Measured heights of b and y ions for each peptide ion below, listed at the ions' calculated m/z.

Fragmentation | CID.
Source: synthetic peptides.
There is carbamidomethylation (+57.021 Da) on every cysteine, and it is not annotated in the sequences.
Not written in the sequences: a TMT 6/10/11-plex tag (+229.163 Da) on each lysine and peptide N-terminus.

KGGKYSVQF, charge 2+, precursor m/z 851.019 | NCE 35
1407.893   3 b(7)
1308.824   2 b(6)
1221.792   2 b(5)
1114.609   22 y(8)
1058.729   6 b(4)
1057.588   4 y(7)
1000.567   3 y(6)
768.479   100 b(8) 2+
704.450   69 b(7) 2+
701.471   3 b(3)
654.916   47 b(6) 2+
644.450   5 b(2)
643.309   2 y(5)
611.400   25 b(5) 2+
587.428   18 b(1)
529.868   14 b(4) 2+
500.787   3 y(6) 2+

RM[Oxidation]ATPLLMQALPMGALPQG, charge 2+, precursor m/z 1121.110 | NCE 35
1941.068   12 b(16)
1827.984   2 b(15)
1699.926   3 b(13)
1637.875   1 y(16)
1536.828   3 y(15)
1471.833   45 b(11)
1439.775   1 y(14)
1358.749   9 b(10)
1287.711   3 b(9)
1213.607   1 y(12)
1159.653   8 b(8)
1083.594   15 b(18) 2+
1082.566   4 y(11)
1028.612   8 b(7)
1019.564   1 b(17) 2+
971.038   100 b(16) 2+
915.528   19 b(6)
914.496   58 b(15) 2+
883.471   17 y(9)
878.977   5 b(14) 2+
850.467   4 b(13) 2+
784.946   2 b(12) 2+
770.387   40 y(8)
736.420   19 b(11) 2+
705.392   6 b(4)
679.878   6 b(10) 2+
644.359   5 b(9) 2+
533.307   1 b(2)
414.235   4 y(4)
386.271   1 b(1)

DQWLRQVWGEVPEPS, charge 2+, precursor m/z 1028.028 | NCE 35
1852.954   3 b(13)
1710.860   3 y(14)
1626.859   40 b(11)
1582.801   2 y(13)
1527.791   16 b(10)
1398.748   2 b(9)
1396.722   2 y(12)
1341.727   10 b(8)
1283.638   4 y(11)
1155.647   10 b(7)
1127.537   3 y(10)
1056.579   2 b(6)
999.478   7 y(9)
975.507   4 b(14) 2+
928.520   6 b(5)
926.981   100 b(13) 2+
900.410   3 y(8)
862.460   10 b(12) 2+
813.933   74 b(11) 2+
772.419   4 b(4)
764.399   76 b(10) 2+
699.878   5 b(9) 2+
671.367   5 b(8) 2+
659.335   3 b(3)
578.327   2 b(7) 2+
528.266   3 y(5)
473.256   1 b(2)
429.198   8 y(4)
345.197   3 b(1)

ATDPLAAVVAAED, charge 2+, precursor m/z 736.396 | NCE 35
1209.704   17 b(11)
1171.584   11 y(12)
1138.667   28 b(10)
1067.630   83 b(9)
968.561   100 b(8)
869.493   50 b(7)
798.456   17 b(6)
674.336   11 y(7)
603.298   22 y(6)
517.282   6 b(3)
504.230   44 y(5)
405.162   33 y(4)
334.124   11 y(3)
301.207   22 b(1)

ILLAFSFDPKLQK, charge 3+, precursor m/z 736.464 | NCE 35
1136.655   27 b(8)
1071.729   1 y(5)
933.069   5 y(12) 2+
916.558   2 b(12) 2+
876.527   1 y(11) 2+
874.560   1 b(6)
819.985   3 y(10) 2+
787.528   2 b(5)
784.466   1 y(9) 2+
710.932   1 y(8) 2+
640.460   3 b(4)
617.418   1 y(3)
569.422   3 b(3)
536.368   100 y(5) 2+
456.338   2 b(2)
376.276   1 y(1)
343.254   2 b(1)

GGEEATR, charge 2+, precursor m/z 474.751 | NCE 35
774.383   51 b(6)
673.335   62 b(5)
662.310   9 y(6)
605.289   3 y(5)
602.298   100 b(4)
347.204   73 y(3)
344.213   11 b(2)
303.148   4 y(5) 2+
287.192   7 b(1)
276.167   6 y(2)
175.119   33 y(1)